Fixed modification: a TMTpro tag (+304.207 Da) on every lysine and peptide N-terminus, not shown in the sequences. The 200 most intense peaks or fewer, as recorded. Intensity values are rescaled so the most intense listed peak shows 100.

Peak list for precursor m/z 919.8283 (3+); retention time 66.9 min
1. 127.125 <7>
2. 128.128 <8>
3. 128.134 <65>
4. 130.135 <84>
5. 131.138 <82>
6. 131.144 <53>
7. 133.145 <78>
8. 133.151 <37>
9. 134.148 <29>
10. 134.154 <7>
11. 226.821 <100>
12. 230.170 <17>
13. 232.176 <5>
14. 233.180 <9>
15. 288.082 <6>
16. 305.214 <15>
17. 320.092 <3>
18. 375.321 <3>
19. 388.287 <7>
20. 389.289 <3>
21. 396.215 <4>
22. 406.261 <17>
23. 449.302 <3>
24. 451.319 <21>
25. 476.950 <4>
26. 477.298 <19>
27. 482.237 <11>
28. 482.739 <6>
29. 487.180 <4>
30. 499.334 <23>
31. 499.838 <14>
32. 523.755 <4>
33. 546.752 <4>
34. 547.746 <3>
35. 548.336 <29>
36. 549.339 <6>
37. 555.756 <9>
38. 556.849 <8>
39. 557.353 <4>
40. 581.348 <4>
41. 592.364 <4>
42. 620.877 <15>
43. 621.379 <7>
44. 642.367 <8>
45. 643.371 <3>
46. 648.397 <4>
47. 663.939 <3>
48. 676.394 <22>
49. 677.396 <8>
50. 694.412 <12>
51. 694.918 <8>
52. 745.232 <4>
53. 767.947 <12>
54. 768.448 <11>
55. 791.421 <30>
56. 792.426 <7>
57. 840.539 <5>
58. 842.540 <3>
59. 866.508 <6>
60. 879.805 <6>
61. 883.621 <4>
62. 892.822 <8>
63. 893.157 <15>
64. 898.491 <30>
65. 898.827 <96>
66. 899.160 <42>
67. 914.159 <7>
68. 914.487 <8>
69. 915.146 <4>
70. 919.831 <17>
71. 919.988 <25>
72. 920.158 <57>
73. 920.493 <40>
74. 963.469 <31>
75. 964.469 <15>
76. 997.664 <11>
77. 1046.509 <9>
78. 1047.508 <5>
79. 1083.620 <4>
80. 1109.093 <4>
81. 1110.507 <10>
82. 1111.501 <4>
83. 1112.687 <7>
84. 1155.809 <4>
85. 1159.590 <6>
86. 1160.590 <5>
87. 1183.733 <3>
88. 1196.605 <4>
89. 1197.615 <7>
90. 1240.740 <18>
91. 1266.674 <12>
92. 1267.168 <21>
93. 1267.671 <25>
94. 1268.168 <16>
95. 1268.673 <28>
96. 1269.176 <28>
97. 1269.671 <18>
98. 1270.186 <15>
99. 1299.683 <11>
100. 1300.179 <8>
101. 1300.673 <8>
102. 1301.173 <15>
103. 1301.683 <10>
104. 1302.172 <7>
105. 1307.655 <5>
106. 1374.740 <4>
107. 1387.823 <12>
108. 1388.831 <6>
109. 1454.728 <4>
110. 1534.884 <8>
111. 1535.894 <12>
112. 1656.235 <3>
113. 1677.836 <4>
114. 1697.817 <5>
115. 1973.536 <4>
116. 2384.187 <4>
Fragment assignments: y1+ (451.319) | y2+ (883.621) | y3+ (997.664) | y3++ (499.334) | y4+ (1112.687) | y4++ (556.849) | y5+ (1183.733) | y5++ (592.364) | y6+ (1240.740) | y6++ (620.877) | y7+ (1387.823) | y7++ (694.412) | y8+ (1534.884) | y8++ (767.947) | b1+ (406.261) | b2+ (477.298) | b3+ (548.336) | b4+ (676.394) | b5+ (791.421) | b7+ (963.469) | b8+ (1110.507) | b8-CH4SO+ (1046.509) | b9-CH4SO+ (1159.590) | a2+ (449.302) | a4+ (648.397) | prec-CH4SO+++ (898.491) | prec-NH3+++ (914.159) | prec+++ (919.831) | DGD internal (288.082) | GDM[Oxidation] internal (320.092) | tag ion (305.214) | reporter ion (127.125) | reporter ion (128.128) | reporter ion (128.134) | reporter ion (130.135) | reporter ion (131.138) | reporter ion (131.144) | reporter ion (133.145) | reporter ion (133.151) | reporter ion (134.148) | reporter ion (134.154) | y3++ iso1 (499.838) | b3+ iso1 (549.339) | y4++ iso1 (557.353) | y6++ iso1 (621.379) | b4+ iso1 (677.396) | y7++ iso1 (694.918) | y8++ iso1 (768.448) | b5+ iso1 (792.426) | prec-NH3+++ iso1 (914.487) | b7+ iso1 (964.469) | b8-CH4SO+ iso1 (1047.508) | b8+ iso1 (1111.501) | b9-CH4SO+ iso1 (1160.590) | y7+ iso1 (1388.831) | y8+ iso1 (1535.894)
Matches:
1. TAAQDGDM[Oxidation]IFFGADNKK [secure]
PTMs: oxidation on M8 | Formula: C103[13C]21H196N24[15N]6O37S | Theoretical neutral mass: 2756.4625 Da | Share of listed intensity explained: 55% | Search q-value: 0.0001 | Order not fixed by the main ion series: G6-D7

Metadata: Digestion protease: trypsin. Which instrument? Orbitrap Fusion Lumos.